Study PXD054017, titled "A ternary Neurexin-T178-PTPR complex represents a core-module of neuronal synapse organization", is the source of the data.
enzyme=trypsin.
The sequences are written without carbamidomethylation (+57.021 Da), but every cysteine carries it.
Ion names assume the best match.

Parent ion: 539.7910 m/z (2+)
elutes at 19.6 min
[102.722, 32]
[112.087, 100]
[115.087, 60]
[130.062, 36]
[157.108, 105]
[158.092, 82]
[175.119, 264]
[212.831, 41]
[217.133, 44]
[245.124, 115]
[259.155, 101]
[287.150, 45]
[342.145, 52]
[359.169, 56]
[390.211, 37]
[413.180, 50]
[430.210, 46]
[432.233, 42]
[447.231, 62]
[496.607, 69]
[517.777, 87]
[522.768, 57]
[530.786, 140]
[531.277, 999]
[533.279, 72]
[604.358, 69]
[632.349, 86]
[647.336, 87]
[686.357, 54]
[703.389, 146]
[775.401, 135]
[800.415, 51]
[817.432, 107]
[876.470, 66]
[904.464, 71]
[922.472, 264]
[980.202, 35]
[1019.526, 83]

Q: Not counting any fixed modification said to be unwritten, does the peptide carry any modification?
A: No, nothing to report.

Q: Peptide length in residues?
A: 9 residues in total.

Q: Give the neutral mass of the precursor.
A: Applying (m/z − 1.00728) × 2 yields 1077.567 Da.

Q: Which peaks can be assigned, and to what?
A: y1+ (175.119); y4+ (447.231); y6+ (647.336); y7+ (775.401); y8+ (922.472); b3+ (432.233); b4+ (533.279); b5+ (632.349); b6+ (703.389); b7+ (817.432); b8+ (904.464); y1-H2O+ (157.108); y1-NH3+ (158.092); y2-NH3+ (245.124); y3-NH3+ (359.169); y4-NH3+ (430.210); b2-NH3+ (287.150); b6-NH3+ (686.357); b7-NH3+ (800.415); a5+ (604.358); a8+ (876.470); p-H2O++ (530.786); p-NH3++ (531.277); imm. R-NH3 (112.087)

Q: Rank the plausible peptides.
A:
1) RFQTVANSR (0.99)

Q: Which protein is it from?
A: MKIAA1400 protein (Pcdh10, Q80TE2, Mus musculus), residues 110 to 118 (other genes whose proteins hold it: 2).

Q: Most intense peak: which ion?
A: m/z 531.277 corresponds to p-NH3++, i.e. the whole peptide after loss of ammonia.

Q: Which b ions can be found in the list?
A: b3, b4, b5, b6, b7 and b8.